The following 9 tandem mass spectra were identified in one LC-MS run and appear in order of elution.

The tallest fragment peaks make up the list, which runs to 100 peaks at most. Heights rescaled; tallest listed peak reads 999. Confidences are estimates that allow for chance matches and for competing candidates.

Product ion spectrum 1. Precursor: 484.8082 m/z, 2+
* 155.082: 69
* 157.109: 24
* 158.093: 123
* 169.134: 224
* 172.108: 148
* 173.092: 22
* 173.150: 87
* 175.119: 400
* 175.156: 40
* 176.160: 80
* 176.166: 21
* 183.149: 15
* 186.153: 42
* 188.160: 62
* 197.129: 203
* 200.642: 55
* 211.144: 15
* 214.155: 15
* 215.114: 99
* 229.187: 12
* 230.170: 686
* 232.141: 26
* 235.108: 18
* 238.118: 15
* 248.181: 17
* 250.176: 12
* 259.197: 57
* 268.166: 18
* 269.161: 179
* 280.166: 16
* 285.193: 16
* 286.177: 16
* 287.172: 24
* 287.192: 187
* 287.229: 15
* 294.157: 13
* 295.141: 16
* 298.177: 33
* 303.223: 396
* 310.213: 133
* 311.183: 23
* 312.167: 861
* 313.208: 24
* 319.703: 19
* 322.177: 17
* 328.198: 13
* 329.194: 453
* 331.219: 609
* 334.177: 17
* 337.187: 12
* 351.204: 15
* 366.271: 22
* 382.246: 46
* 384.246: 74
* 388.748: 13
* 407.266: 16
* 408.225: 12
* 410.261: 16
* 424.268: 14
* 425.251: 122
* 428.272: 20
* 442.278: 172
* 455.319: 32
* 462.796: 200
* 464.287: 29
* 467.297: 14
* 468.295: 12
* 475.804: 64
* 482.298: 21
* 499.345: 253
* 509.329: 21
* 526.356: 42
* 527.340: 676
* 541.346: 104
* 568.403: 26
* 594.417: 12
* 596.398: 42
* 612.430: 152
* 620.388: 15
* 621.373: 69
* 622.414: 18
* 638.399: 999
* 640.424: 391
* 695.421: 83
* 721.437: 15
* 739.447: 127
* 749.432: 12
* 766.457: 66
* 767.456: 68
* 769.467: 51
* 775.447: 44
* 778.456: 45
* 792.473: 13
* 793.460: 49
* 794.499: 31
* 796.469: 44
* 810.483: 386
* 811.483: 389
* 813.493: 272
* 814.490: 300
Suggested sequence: [+229.1629]-TPVLPGR (secure)
Elemental formula: C41[13C]4H78N11[15N]O11
Precursor error: +0.1 ppm
Cleavages seen: 6 of 6
Taxon: Rattus norvegicus
Precursor neutral mass: 967.602 Da
Interpreted peaks: 155.082 -> int PG, 157.109 -> y1-H2O, 158.093 -> y1-NH3, 169.134 -> int PV-CO, 175.119 -> y1, 183.149 -> int LP-CO, 197.129 -> int PV, 211.144 -> int LP, 215.114 -> y2-NH3, 230.170 -> whole tag, 232.141 -> y2, 268.166 -> int LPG, 303.223 -> a1, 310.213 -> int PVL, 311.183 -> y3-H2O, 312.167 -> y3-NH3, 319.703 -> y6++, 329.194 -> y3, 331.219 -> b1, 407.266 -> int PVLP, 410.261 -> b2-H2O, 424.268 -> y4-H2O, 425.251 -> y4-NH3, 428.272 -> b2, 442.278 -> y4, 464.287 -> int PVLPG, 475.804 -> precursor-H2O++, 499.345 -> a3, 509.329 -> b3-H2O, 527.340 -> b3, 541.346 -> y5, 612.430 -> a4, 621.373 -> y6-NH3, 622.414 -> b4-H2O, 638.399 -> y6, 640.424 -> b4, 794.499 -> b6

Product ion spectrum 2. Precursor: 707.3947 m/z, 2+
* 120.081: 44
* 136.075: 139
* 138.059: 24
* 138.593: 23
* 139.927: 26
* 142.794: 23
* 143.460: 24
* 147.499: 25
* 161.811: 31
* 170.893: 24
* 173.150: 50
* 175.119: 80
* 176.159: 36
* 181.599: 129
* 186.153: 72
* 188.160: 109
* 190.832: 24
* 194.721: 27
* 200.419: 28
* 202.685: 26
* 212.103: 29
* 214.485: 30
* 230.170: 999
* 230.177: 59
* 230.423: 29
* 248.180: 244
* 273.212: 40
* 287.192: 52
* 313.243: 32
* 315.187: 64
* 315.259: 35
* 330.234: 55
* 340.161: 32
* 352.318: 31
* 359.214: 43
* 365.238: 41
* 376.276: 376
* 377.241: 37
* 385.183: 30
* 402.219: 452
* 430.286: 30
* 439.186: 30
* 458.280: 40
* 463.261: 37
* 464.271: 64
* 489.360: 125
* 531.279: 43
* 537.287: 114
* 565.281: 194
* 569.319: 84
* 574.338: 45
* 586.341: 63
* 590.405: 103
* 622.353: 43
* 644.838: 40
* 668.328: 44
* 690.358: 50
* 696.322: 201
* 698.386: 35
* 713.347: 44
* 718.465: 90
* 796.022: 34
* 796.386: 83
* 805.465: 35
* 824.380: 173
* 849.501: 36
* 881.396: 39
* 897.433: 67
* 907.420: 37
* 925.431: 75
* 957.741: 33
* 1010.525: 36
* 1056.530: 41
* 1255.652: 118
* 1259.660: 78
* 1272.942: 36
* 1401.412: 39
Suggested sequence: [+229.1629]-GDYMQTLK[+229.1629] (secure)
Elemental formula: C57[13C]8H106N12[15N]2O18S
Precursor error: +0.6 ppm
Cleavages seen: 7 of 7
Precursor neutral mass: 1412.775 Da
Interpreted peaks: 136.075 -> imm(Y), 230.170 -> whole tag, 287.192 -> b1, 376.276 -> y1, 402.219 -> b2, 489.360 -> y2, 537.287 -> a3, 565.281 -> b3, 590.405 -> y3, 668.328 -> a4, 696.322 -> b4, 698.386 -> precursor-H2O++, 718.465 -> y4, 796.386 -> a5, 824.380 -> b5, 849.501 -> y5, 897.433 -> a6, 907.420 -> b6-H2O, 925.431 -> b6

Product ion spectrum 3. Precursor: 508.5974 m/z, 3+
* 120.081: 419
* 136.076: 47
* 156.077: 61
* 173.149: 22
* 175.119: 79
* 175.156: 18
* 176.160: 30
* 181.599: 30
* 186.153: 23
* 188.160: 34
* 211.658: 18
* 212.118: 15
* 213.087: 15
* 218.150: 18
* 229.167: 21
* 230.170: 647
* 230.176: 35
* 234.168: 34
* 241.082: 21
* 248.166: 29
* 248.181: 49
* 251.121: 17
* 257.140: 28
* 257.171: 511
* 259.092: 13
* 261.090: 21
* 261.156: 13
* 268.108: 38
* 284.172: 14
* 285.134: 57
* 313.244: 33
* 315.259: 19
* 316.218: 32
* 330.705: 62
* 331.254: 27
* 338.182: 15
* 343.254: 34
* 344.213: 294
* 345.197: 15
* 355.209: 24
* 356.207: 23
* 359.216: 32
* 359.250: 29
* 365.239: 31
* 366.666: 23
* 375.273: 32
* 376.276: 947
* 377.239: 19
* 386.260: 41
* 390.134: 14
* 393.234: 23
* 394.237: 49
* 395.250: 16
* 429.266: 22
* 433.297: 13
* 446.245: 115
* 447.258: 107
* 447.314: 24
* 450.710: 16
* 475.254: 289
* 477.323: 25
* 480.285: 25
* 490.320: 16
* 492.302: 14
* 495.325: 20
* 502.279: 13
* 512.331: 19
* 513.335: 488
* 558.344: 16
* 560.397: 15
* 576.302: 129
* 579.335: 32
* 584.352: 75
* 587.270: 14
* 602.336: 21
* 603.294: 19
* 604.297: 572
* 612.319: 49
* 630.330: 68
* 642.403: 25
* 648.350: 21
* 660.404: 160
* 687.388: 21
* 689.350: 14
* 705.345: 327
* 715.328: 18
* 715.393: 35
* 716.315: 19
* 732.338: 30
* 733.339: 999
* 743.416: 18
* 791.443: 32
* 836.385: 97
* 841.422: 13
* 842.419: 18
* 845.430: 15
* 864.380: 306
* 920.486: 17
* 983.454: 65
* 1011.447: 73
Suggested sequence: [+229.1629]-NMEEMFHK[+229.1629] (secure)
Elemental formula: C61[13C]8H108N14[15N]2O18S2
Precursor error: +1.7 ppm
Cleavages seen: 7 of 7
Taxon: Rattus norvegicus
Precursor neutral mass: 1522.770 Da
Interpreted peaks: 120.081 -> imm(F), 230.170 -> whole tag, 241.082 -> int EE-H2O, 257.140 -> int FH-CO, 257.171 -> y2++, 259.092 -> int EE, 261.090 -> int ME, 285.134 -> int FH, 316.218 -> a1, 330.705 -> y3++, 344.213 -> b1, 359.250 -> y1-NH3, 376.276 -> y1, 390.134 -> int MEE, 447.258 -> a2, 475.254 -> b2, 495.325 -> y2-H2O, 513.335 -> y2, 576.302 -> a3, 587.270 -> b3-NH3, 604.297 -> b3, 660.404 -> y3, 705.345 -> a4, 715.328 -> b4-H2O, 716.315 -> b4-NH3, 733.339 -> b4, 791.443 -> y4, 836.385 -> a5, 864.380 -> b5, 920.486 -> y5, 983.454 -> a6, 1011.447 -> b6

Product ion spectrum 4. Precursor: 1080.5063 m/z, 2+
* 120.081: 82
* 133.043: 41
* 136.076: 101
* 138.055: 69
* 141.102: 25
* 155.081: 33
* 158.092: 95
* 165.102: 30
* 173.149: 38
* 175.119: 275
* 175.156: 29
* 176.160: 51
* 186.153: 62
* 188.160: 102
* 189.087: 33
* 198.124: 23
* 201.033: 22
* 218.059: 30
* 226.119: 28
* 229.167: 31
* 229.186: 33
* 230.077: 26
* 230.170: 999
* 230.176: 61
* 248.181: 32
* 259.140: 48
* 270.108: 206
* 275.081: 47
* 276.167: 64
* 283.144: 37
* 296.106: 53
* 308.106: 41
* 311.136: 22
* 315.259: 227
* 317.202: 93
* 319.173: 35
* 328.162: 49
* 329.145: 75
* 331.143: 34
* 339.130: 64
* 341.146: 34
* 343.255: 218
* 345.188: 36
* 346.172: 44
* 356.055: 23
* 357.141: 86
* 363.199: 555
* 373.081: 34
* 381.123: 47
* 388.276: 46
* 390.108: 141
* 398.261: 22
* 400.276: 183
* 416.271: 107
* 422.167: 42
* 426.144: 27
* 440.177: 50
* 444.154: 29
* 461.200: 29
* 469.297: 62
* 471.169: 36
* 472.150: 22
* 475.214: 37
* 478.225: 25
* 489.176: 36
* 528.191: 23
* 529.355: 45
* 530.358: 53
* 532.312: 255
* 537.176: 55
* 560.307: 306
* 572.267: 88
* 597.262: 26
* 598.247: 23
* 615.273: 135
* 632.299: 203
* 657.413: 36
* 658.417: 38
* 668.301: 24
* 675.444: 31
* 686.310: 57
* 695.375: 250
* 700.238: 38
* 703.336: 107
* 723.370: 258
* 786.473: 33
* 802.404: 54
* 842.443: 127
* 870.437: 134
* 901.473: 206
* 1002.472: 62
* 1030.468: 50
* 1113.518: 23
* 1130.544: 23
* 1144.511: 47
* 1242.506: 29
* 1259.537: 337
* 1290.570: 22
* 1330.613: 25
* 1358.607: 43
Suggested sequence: [+229.1629]-LGC[+57.0215]YFC[+57.0215]NDVVAPGDSTR (secure)
Elemental formula: C89[13C]4H143N24[15N]O30S2
Precursor error: +0.1 ppm
Cleavages seen: 15 of 16
Taxon: Rattus norvegicus
Precursor neutral mass: 2158.998 Da
Interpreted peaks: 120.081 -> imm(F), 133.043 -> imm(C(cam)), 136.076 -> imm(Y), 155.081 -> int PG, 158.092 -> y1-NH3, 175.119 -> y1, 189.087 -> int ST, 218.059 -> int GC[+57.0215], 226.119 -> int APG, 230.077 -> int ND, 230.170 -> whole tag, 259.140 -> y2-NH3, 270.108 -> int PGD, 275.081 -> int C[+57.0215]N, 276.167 -> y2, 283.144 -> int YF-CO, 308.106 -> int FC[+57.0215], 311.136 -> int YF, 315.259 -> a1, 329.145 -> int NDV, 341.146 -> int APGD, 343.255 -> b1, 345.188 -> y3-H2O, 346.172 -> y3-NH3, 357.141 -> int PGDS, 363.199 -> y3, 381.123 -> int GC[+57.0215]Y, 390.108 -> int C[+57.0215]ND, 400.276 -> b2, 461.200 -> y4-NH3, 471.169 -> int C[+57.0215]YF, 478.225 -> y4, 489.176 -> int C[+57.0215]NDV, 528.191 -> int GC[+57.0215]YF, 532.312 -> a3, 537.176 -> int FC[+57.0215]ND, 560.307 -> b3, 615.273 -> y6-NH3, 632.299 -> y6, 686.310 -> y7-NH3, 695.375 -> a4, 703.336 -> y7, 723.370 -> b4, 802.404 -> y8, 842.443 -> a5, 870.437 -> b5, 901.473 -> y9, 1002.472 -> a6, 1030.468 -> b6, 1113.518 -> y11-NH3, 1130.544 -> y11, 1144.511 -> b7, 1242.506 -> b8-NH3, 1259.537 -> b8, 1290.570 -> y12, 1330.613 -> a9, 1358.607 -> b9

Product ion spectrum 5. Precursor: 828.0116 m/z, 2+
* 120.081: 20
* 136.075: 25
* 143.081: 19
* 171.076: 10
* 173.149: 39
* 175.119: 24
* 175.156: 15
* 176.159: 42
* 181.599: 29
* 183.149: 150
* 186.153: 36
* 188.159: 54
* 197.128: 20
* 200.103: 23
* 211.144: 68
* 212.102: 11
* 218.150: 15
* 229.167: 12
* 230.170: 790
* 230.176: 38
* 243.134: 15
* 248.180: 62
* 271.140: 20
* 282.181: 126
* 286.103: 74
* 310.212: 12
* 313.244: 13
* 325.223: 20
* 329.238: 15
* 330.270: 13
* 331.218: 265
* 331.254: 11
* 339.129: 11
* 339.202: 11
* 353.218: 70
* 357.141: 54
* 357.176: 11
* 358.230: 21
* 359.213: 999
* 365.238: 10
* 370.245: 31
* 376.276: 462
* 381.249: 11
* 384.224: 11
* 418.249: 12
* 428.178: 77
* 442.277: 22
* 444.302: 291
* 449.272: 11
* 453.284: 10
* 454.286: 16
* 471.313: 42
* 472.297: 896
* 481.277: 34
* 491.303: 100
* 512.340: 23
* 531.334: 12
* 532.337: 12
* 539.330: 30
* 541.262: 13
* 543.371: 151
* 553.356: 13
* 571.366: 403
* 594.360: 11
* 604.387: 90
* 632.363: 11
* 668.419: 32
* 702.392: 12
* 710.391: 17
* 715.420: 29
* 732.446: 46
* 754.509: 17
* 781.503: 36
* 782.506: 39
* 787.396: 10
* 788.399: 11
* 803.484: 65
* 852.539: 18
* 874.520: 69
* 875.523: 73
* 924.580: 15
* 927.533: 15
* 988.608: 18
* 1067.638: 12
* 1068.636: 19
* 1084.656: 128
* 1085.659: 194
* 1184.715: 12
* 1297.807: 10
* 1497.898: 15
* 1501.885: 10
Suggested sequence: [+229.1629]-ELVPIAAQLDK[+229.1629] (secure)
Elemental formula: C70[13C]8H133N15[15N]2O21
Precursor error: +0.9 ppm
Cleavages seen: 10 of 10
Taxon: Rattus norvegicus
Precursor neutral mass: 1654.009 Da
Interpreted peaks: 143.081 -> int AA, 183.149 -> int PI-CO, 197.128 -> int VP, 200.103 -> int AQ, 211.144 -> int PI, 230.170 -> whole tag, 271.140 -> int AAQ, 282.181 -> int PIA, 310.212 -> int LVP, 331.218 -> a1, 353.218 -> int PIAA, 357.176 -> int QLD, 359.213 -> b1, 376.276 -> y1, 381.249 -> int VPIA, 384.224 -> int IAAQ, 444.302 -> a2, 454.286 -> b2-H2O, 472.297 -> b2, 481.277 -> int PIAAQ, 491.303 -> y2, 543.371 -> a3, 553.356 -> b3-H2O, 571.366 -> b3, 594.360 -> int PIAAQL, 604.387 -> y3, 668.419 -> b4, 715.420 -> y4-NH3, 732.446 -> y4, 781.503 -> b5, 803.484 -> y5, 852.539 -> b6, 874.520 -> y6, 875.523 -> y6 M+1, 1067.638 -> y8-NH3, 1084.656 -> y8

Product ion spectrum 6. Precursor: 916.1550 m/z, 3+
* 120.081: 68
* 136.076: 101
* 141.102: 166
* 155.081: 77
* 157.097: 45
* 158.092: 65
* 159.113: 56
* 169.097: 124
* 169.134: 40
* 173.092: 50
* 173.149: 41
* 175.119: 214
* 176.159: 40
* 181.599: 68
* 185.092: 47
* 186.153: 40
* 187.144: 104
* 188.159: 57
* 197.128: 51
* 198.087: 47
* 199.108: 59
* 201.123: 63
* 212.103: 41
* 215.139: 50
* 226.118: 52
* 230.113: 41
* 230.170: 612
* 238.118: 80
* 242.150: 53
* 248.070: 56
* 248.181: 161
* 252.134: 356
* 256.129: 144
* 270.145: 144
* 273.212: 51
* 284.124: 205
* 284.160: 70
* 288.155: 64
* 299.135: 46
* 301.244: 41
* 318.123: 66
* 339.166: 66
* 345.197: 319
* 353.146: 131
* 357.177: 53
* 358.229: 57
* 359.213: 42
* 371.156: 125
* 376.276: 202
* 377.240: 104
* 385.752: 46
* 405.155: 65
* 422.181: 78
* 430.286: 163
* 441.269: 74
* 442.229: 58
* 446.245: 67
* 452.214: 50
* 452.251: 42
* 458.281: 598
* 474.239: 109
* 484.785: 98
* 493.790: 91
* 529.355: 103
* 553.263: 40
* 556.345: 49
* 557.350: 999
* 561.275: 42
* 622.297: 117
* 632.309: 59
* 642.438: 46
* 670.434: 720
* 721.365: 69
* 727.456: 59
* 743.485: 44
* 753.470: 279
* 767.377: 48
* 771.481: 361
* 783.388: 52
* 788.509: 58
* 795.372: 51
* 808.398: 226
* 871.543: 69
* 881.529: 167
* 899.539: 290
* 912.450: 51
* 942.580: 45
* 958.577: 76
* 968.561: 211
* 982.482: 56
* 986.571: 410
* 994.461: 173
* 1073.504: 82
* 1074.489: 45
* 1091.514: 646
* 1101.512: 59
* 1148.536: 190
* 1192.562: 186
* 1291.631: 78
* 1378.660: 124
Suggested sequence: [+229.1629]-DIVLTQSPATLSVTPGESVSLSC[+57.0215]R (secure)
Elemental formula: C114[13C]4H201N30[15N]O41S
Precursor error: +0.4 ppm
Cleavages seen: 17 of 23
Taxon: Rattus norvegicus
Precursor neutral mass: 2745.443 Da
Interpreted peaks: 141.102 -> int PA-CO, 155.081 -> int PG, 157.097 -> int SP-CO, 158.092 -> y1-NH3, 169.097 -> int PA, 173.092 -> int AT, 175.119 -> y1, 185.092 -> int SP, 187.144 -> int LT-CO, 197.128 -> int LT-H2O, 199.108 -> int TP, 201.123 -> int LS, 212.103 -> int TQ-H2O, 215.139 -> int LT, 230.113 -> int TQ, 230.170 -> whole tag, 238.118 -> int SPA-H2O, 248.070 -> int SC[+57.0215], 252.134 -> int PAT-H2O, 256.129 -> int SPA, 270.145 -> int PAT, 284.124 -> int PGE, 288.155 -> int SVT, 318.123 -> y2-NH3, 345.197 -> b1, 357.177 -> int SPAT, 371.156 -> int PGES, 405.155 -> y3-NH3, 422.181 -> y3, 430.286 -> a2, 458.281 -> b2, 529.355 -> a3, 557.350 -> b3, 622.297 -> y5, 642.438 -> a4, 670.434 -> b4, 721.365 -> y6, 743.485 -> a5, 753.470 -> b5-H2O, 771.481 -> b5, 808.398 -> y7, 871.543 -> a6, 881.529 -> b6-H2O, 899.539 -> b6, 958.577 -> a7, 968.561 -> b7-H2O, 986.571 -> b7, 994.461 -> y9, 1073.504 -> y10-H2O, 1074.489 -> y10-NH3, 1091.514 -> y10, 1192.562 -> y11, 1291.631 -> y12, 1378.660 -> y13

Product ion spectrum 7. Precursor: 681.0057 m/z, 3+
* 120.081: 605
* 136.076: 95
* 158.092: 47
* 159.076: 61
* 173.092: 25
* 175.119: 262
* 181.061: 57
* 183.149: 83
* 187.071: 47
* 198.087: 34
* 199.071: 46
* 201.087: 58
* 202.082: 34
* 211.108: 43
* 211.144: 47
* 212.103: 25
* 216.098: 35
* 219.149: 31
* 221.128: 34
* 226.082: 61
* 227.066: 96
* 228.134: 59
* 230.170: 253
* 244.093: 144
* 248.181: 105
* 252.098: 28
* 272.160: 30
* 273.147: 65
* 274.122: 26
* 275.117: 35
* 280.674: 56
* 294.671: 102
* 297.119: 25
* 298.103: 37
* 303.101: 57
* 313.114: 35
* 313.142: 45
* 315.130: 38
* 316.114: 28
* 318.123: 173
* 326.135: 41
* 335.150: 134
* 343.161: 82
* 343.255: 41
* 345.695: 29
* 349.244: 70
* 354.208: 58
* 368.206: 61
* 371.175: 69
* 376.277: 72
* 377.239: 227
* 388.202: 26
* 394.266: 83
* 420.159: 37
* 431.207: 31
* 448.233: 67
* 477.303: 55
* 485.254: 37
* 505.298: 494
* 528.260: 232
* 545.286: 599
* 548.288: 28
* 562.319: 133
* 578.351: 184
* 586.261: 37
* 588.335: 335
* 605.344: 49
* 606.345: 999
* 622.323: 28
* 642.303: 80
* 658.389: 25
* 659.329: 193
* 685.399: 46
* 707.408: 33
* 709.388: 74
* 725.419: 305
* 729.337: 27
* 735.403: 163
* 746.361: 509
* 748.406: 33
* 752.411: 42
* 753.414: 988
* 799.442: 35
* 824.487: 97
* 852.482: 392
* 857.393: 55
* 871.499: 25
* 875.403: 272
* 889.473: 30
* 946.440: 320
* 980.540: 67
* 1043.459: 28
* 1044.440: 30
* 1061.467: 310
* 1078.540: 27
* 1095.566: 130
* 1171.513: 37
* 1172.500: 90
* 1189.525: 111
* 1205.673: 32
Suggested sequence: [+229.1629]-FQTFVQDAESNPLC[+57.0215]R (secure)
Elemental formula: C86[13C]4H138N23[15N]O28S
Precursor error: +0.7 ppm
Cleavages seen: 14 of 14
Taxon: Rattus norvegicus
Precursor neutral mass: 2039.995 Da
Interpreted peaks: 120.081 -> imm(F), 158.092 -> y1-NH3, 159.076 -> int DA-CO, 173.092 -> int AE-CO, 175.119 -> y1, 183.149 -> int PL-CO, 187.071 -> int DA, 201.087 -> int AE, 202.082 -> int SN, 211.144 -> int PL, 212.103 -> int NP, 216.098 -> int QD-CO, 228.134 -> int VQ, 230.170 -> whole tag, 244.093 -> int QD, 273.147 -> y4++, 274.122 -> int LC[+57.0215], 298.103 -> int DAE-H2O, 315.130 -> int QDA, 316.114 -> int DAE, 318.123 -> y2-NH3, 335.150 -> y2, 343.161 -> int VQD, 349.244 -> a1, 371.175 -> int PLC[+57.0215], 377.239 -> b1, 431.207 -> y3-NH3, 448.233 -> y3, 477.303 -> a2, 505.298 -> b2, 528.260 -> y4-NH3, 545.286 -> y4, 578.351 -> a3, 586.261 -> y10-H2O++, 588.335 -> b3-H2O, 606.345 -> b3, 642.303 -> y5-NH3, 659.329 -> y5, 725.419 -> a4, 729.337 -> y6-NH3, 735.403 -> b4-H2O, 746.361 -> y6, 753.414 -> b4, 824.487 -> a5, 852.482 -> b5, 857.393 -> y7-H2O, 875.403 -> y7, 946.440 -> y8, 980.540 -> b6, 1043.459 -> y9-H2O, 1044.440 -> y9-NH3, 1061.467 -> y9, 1078.540 -> b7-NH3, 1095.566 -> b7, 1171.513 -> y10-H2O, 1172.500 -> y10-NH3, 1189.525 -> y10

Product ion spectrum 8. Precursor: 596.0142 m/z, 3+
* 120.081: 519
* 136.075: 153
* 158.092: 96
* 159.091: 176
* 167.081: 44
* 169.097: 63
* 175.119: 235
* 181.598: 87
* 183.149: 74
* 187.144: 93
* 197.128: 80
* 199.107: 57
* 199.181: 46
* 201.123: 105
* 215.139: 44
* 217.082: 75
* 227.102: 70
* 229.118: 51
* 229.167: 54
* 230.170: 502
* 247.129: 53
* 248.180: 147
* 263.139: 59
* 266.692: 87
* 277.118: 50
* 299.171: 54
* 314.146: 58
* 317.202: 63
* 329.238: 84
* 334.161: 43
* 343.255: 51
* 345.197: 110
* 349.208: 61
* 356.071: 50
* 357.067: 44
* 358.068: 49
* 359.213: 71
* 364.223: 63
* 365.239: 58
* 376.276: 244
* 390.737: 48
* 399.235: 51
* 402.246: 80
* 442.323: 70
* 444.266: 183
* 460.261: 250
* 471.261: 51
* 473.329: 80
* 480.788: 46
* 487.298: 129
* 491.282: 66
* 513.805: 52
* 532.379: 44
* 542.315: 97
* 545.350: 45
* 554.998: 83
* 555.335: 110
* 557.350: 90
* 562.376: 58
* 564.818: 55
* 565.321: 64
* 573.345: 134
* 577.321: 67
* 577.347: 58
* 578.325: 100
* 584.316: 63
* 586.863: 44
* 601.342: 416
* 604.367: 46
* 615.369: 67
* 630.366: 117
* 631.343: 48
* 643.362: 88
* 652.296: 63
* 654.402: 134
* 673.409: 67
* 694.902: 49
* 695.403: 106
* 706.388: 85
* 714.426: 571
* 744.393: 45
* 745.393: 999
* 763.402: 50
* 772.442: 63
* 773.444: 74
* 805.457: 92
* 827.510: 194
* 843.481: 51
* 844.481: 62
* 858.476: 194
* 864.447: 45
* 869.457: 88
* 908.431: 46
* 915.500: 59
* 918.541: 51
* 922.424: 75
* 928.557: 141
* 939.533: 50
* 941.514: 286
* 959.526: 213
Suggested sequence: [+229.1629]-ETIGDLTILNAQLR (secure)
Elemental formula: C75[13C]4H137N20[15N]O25
Precursor error: +0.5 ppm
Cleavages seen: 11 of 13
Taxon: Rattus norvegicus
Precursor neutral mass: 1785.021 Da
Interpreted peaks: 158.092 -> y1-NH3, 175.119 -> y1, 230.170 -> whole tag, 299.171 -> int LNA, 314.146 -> int NAQ, 359.213 -> b1, 399.235 -> y3-NH3, 460.261 -> b2, 487.298 -> y4, 545.350 -> a3, 555.335 -> b3-H2O, 573.345 -> b3, 584.316 -> y5-NH3, 601.342 -> y5, 630.366 -> b4, 714.426 -> y6, 745.393 -> b5, 827.510 -> y7, 858.476 -> b6, 928.557 -> y8, 941.514 -> b7-H2O, 959.526 -> b7

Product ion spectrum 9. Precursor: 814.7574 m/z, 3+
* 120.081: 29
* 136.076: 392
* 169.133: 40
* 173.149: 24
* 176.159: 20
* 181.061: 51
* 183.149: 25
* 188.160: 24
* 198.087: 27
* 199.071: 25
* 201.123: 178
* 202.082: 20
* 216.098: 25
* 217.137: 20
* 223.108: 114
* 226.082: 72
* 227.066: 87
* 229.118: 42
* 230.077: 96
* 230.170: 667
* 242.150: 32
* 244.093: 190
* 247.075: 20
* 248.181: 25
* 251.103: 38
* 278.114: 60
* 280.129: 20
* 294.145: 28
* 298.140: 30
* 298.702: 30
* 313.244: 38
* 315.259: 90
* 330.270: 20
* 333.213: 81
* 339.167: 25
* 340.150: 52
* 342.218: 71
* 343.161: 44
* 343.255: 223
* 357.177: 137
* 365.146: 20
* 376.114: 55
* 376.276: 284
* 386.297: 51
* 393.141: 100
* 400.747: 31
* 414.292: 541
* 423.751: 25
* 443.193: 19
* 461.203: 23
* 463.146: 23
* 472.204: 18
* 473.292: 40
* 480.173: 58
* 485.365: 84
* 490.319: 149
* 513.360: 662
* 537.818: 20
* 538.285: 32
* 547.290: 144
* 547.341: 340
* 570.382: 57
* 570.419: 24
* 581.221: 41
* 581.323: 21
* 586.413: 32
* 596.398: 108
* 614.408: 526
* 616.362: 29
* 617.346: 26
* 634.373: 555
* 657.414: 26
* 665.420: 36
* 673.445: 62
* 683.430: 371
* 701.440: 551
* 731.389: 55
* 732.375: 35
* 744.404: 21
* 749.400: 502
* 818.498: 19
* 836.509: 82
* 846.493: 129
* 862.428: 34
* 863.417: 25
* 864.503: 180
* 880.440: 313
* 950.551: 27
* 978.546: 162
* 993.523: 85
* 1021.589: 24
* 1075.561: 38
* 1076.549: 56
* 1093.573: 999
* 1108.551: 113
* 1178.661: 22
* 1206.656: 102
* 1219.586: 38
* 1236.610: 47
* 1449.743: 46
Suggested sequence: [+229.1629]-LAVTSYNDIQDLMDSGNK[+229.1629] (secure)
Elemental formula: C99[13C]8H174N24[15N]2O36S
Precursor error: -0.4 ppm
Cleavages seen: 17 of 17
Taxon: Rattus norvegicus
Precursor neutral mass: 2441.250 Da
Interpreted peaks: 136.076 -> imm(Y), 201.123 -> int VT, 202.082 -> int ND-CO, 216.098 -> int QD-CO, 223.108 -> int SY-CO, 229.118 -> int DI, 230.077 -> int ND, 230.170 -> whole tag, 242.150 -> int IQ, 244.093 -> int QD, 247.075 -> int MD, 251.103 -> int SY, 278.114 -> int YN, 315.259 -> a1, 343.161 -> int NDI, 343.255 -> b1, 357.177 -> int DIQ, 365.146 -> int SYN, 376.276 -> y1, 386.297 -> a2, 393.141 -> int YND, 414.292 -> b2, 472.204 -> int DIQD, 473.292 -> y2-NH3, 480.173 -> int SYND, 485.365 -> a3, 490.319 -> y2, 513.360 -> b3, 547.341 -> y3, 586.413 -> a4, 596.398 -> b4-H2O, 614.408 -> b4, 616.362 -> y4-H2O, 617.346 -> y4-NH3, 634.373 -> y4, 673.445 -> a5, 683.430 -> b5-H2O, 701.440 -> b5, 731.389 -> y5-H2O, 732.375 -> y5-NH3, 749.400 -> y5, 836.509 -> a6, 846.493 -> b6-H2O, 862.428 -> y6-H2O, 863.417 -> y6-NH3, 864.503 -> b6, 880.440 -> y6, 950.551 -> a7, 978.546 -> b7, 993.523 -> y7, 1075.561 -> b8-H2O, 1076.549 -> b8-NH3, 1093.573 -> b8, 1108.551 -> y8, 1178.661 -> a9, 1206.656 -> b9, 1219.586 -> y9-NH3, 1236.610 -> y9, 1449.743 -> b11

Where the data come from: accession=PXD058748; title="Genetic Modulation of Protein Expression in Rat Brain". Taxon: Rattus norvegicus. Peptides were generated by digestion with trypsin. Precursors were fragmented using HCD; instrument: Orbitrap Fusion.